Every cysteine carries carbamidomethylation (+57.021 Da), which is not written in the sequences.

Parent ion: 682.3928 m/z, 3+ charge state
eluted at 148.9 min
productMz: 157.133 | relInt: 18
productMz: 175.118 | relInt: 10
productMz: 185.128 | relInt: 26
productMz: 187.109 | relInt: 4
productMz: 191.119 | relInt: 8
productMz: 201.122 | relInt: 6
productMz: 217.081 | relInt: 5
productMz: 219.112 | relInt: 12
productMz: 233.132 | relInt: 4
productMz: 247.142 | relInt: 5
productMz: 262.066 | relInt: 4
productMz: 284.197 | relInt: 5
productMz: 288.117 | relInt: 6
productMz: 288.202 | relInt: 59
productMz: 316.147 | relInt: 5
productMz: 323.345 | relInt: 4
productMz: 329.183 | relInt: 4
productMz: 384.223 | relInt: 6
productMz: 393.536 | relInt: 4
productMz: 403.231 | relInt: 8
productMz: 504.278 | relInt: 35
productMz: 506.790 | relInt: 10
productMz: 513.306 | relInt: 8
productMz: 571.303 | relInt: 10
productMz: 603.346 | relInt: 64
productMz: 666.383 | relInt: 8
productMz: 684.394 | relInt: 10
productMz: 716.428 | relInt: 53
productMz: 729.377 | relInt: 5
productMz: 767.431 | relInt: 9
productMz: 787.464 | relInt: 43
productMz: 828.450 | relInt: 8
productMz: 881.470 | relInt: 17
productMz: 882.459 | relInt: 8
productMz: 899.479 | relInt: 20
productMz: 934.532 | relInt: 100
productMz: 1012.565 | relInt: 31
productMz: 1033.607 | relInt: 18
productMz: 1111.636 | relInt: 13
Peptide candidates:
#1 LAVSEALTNLVFALVTDLR: 99%
Chemical formula: C93H157N23O28; Error: -0.1 ppm; Backbone bonds with an ion: 14 of 18; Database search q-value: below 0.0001; Neutral mass: 2044.157 Da; Residues whose order the peaks leave open: L1-A2, S4-A6, T8-N9
Fragment ions:
934.53 → y8
603.35 → y5
288.20 → y2
716.43 → y6
787.46 → y7
504.28 → y4
1012.57 → b10
185.13 → b2
899.48 → b9
1033.61 → y9
157.13 → a2
881.47 → b9-H2O
1111.64 → b11
219.11 → internal FA
684.39 → b7
571.30 → b6
175.12 → y1
767.43 → b8-H2O
191.12 → internal FA-CO
882.46 → b9-NH3
403.23 → y3
666.38 → b7-H2O
288.12 → internal SEA
201.12 → internal VT
217.08 → internal SE
284.20 → b3
247.14 → internal VF
329.18 → internal LTN
187.11 → internal VS

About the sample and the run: Material from Cricetulus griseus was analysed. Recorded for this sample: strain: CHO-K1 (monoclonal antibody producing); material: cells; medium: SFM-II; treatment: temperature shift to 31 °C. The protease used was trypsin. Acquisition: HCD on Orbitrap Eclipse.